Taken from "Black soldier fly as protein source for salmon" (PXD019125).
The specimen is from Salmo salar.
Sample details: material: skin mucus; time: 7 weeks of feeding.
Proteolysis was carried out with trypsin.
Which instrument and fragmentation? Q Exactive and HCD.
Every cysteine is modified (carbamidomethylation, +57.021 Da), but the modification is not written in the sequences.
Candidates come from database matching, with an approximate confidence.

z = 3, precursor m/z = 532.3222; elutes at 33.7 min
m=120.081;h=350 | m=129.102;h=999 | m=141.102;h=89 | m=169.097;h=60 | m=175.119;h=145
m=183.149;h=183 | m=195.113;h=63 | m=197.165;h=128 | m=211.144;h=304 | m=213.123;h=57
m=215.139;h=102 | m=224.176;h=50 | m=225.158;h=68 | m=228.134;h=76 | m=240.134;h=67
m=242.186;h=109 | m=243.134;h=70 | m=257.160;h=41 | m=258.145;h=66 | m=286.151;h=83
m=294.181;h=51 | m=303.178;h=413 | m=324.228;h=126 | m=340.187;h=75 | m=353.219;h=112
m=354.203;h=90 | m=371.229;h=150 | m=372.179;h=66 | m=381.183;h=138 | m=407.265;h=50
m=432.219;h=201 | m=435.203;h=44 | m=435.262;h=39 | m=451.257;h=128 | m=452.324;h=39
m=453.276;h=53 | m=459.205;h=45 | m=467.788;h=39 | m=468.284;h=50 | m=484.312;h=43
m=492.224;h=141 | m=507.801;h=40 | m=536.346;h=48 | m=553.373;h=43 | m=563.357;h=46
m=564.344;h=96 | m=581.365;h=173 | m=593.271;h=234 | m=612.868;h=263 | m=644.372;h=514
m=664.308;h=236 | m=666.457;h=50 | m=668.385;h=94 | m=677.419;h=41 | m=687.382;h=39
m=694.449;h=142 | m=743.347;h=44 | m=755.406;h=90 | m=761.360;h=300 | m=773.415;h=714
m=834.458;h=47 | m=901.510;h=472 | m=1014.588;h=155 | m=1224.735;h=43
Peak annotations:
175.12 y1
183.15 internal PL-CO
211.14 internal PL
215.14 internal LE-CO
224.18 b2-H2O
225.16 b2-NH3
240.13 internal KE-H2O
242.19 b2
243.13 internal LE
258.15 internal KE
286.15 y2-NH3
303.18 y2
324.23 internal PLI
340.19 internal LEP
353.22 b3-H2O
354.20 b3-NH3
371.23 b3
432.22 y3
451.26 y7++
452.32 internal PLIK
467.79 b8-NH3++
468.28 b4
484.31 internal LIKE
507.80 y8++
553.37 a5
563.36 b5-H2O
564.34 y9++
581.37 b5
612.87 y10++
644.37 y5
666.46 a6
668.39 y11-H2O++
677.42 b6-NH3
694.45 b6
755.41 y6-H2O
773.42 y6
901.51 y7
1014.59 y8
1224.74 y10
ID: KLEPLIKEIVEQR
Confidence: very high
PTMs: none | Molecular formula: C72H127N19O21 | Backbone bonds with an ion: 10 of 12 | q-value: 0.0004 | Protein: Apolipoprotein A-I (APOA1, B5XBH3) | Species: Salmo salar | Observed mass: 1593.945 Da | Residues whose order the peaks leave open: K1-L2, I9-V10